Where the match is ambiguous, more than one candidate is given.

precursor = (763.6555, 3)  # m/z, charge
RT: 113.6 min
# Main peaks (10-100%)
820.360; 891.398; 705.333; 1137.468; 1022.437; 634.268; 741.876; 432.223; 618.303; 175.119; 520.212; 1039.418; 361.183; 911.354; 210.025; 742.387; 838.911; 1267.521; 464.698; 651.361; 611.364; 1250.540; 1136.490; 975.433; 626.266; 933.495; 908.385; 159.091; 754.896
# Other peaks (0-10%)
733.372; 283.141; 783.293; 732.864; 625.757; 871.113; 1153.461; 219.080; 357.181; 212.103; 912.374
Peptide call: MGYM[+15.9949]HFGAQLDMADSWAGER (60%); or M[+15.9949]GYMHFGAQLDMADSWAGER (40%)
The site of the modification is ambiguous.
Peaks accounted for under the best match: imm. W (159.091) | y1 (175.119) | y3 (361.183) | y4 (432.223) | b9 2+ (520.212) | y5 (618.303) | b11-NH3 2+ (625.757) | b11 2+ (634.268) | y6 (705.333) | b6 (783.293) | y7 (820.360) | y8 (891.398) | b8 (911.354) | y9 (1022.437) | b9 (1039.418) | y10 (1137.468) | y11 (1250.540) | b11 (1267.521)

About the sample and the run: The peptides result from digestion with trypsin. What were the spectra measured on? Q Exactive.